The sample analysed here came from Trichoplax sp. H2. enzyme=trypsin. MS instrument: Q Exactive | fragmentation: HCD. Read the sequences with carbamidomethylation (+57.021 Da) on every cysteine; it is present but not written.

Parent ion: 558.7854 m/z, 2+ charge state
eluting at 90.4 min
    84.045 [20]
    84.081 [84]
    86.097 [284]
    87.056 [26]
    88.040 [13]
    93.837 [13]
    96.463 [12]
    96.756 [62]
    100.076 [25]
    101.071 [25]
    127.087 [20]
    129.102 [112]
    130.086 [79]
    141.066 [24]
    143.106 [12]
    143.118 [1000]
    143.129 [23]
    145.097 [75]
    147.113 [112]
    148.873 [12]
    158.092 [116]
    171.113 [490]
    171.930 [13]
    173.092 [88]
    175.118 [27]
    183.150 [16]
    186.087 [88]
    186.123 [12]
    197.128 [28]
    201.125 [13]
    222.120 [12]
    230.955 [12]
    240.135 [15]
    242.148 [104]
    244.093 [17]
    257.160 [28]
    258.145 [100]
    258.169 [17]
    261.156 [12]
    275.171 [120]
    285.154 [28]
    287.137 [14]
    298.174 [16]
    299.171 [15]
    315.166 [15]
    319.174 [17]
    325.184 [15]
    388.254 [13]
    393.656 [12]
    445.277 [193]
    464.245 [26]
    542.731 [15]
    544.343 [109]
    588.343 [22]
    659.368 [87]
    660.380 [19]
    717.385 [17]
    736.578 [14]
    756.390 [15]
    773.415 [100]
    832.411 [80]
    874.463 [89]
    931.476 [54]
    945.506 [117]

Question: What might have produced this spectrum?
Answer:
1) NAVDEGVIGSR, firm

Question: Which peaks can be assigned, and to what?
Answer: y1 at 175.12, y3 at 319.17, y6 at 588.34, y7 at 717.39, y8 at 832.41, y9 at 931.48, b2 at 186.09, b3 at 285.15, a1 at 87.06, a2 at 158.09, a3 at 257.16, Imm-E-H2O at 84.05, Imm-L/I at 86.10, Imm-D at 88.04
Further peaks fit a co-eluting peptide: GIATNDVGIQK, charge 2, m/z 558.31; its peaks: y1 at 147.11, b2 at 171.11, b3 at 242.15, y2 at 275.17, y3 at 388.25, y4 at 445.28, y5 at 544.34, y6 at 659.37, y7 at 773.42, y8 at 874.46